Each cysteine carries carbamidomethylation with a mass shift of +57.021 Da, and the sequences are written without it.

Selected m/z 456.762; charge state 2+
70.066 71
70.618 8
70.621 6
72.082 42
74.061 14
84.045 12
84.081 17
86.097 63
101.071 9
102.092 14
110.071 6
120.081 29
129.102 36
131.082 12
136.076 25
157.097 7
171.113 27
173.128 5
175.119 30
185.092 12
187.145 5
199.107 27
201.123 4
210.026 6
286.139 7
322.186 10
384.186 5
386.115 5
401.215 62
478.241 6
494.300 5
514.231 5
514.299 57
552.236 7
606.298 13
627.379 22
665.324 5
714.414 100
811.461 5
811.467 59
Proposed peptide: TPSIIPER [99%]
PTMs: none | Calculated monoisotopic mass: 911.5076 Da | Share of listed intensity explained: 69% | Neutral mass: 911.509 Da
What each peak is: imm. P 70.066; a1 74.061; imm. E-H2O 84.045; imm. L/I 86.097; internal PS-CO 157.097; a2 171.113; internal SI-CO 173.128; y1 175.119; internal PS 185.092; b2 199.107; internal SI 201.123; b3 286.139; y3-NH3 384.186; y3 401.215; b5-H2O 494.300; y4 514.299; y5 627.379; y6 714.414; y7 811.467

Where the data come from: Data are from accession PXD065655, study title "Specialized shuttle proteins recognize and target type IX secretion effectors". The sample was taken from Flavobacterium johnsoniae. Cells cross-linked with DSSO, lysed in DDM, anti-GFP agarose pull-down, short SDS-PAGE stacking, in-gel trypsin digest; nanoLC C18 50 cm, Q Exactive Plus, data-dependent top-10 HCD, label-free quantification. Experimental condition: strain: CJ1827 (streptomycin-resistant derivative of ATCC 17061); material: cell lysate; medium: Casitone Yeast Extract (CYE); extract: anti-GFP co-immunoprecipitation after DSSO cross-linking. Protein digestion was performed with trypsin. The mass spectrometer used for acquisition was Q Exactive Plus. Multiply charged fragments may be listed at their singly charged m/z, since the data were charge-deconvoluted.